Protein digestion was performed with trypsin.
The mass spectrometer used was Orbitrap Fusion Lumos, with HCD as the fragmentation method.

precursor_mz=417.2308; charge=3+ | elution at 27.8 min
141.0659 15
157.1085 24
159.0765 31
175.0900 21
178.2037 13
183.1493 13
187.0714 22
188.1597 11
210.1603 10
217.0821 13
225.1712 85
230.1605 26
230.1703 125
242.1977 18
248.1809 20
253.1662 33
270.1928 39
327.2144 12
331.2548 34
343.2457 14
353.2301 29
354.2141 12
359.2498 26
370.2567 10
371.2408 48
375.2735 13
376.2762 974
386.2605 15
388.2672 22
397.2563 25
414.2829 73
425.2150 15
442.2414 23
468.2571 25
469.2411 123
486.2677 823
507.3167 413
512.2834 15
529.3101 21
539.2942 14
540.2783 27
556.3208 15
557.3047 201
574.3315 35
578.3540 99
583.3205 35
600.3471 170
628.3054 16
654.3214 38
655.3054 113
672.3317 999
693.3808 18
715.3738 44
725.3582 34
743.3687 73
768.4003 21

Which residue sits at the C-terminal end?
K, that is, lysine.

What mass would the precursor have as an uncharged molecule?
(m/z − 1.00728) × 3 = 1248.671 Da.

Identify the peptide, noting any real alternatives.
RLTDADAMK[TMT6plex] [99%]

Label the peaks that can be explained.
y1 (376.2762), y2 (507.3167), y3 (578.3540), y4 (693.3808), b2 (270.1928), b3 (371.2408), b4 (486.2677), b5 (557.3047), b6 (672.3317), b7 (743.3687), y1-17 (359.2498), b2-17 (253.1662), b3-18 (353.2301), b3-17 (354.2141), b4-18 (468.2571), b4-17 (469.2411), b5-18 (539.2942), b5-17 (540.2783), b6-18 (654.3214), b6-17 (655.3054), b7-18 (725.3582), a2 (242.1977), a3 (343.2457), a5 (529.3101), a7 (715.3738), int DA-28 (159.0765), int DA (187.0714), int TD (217.0821), tag ion (230.1703)

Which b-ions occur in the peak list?
b2, b3, b4, b5, b6 and b7.

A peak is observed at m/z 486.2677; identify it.
It is b4 at m/z 486.2677: the first 4 residues (RLTD), charge 1+.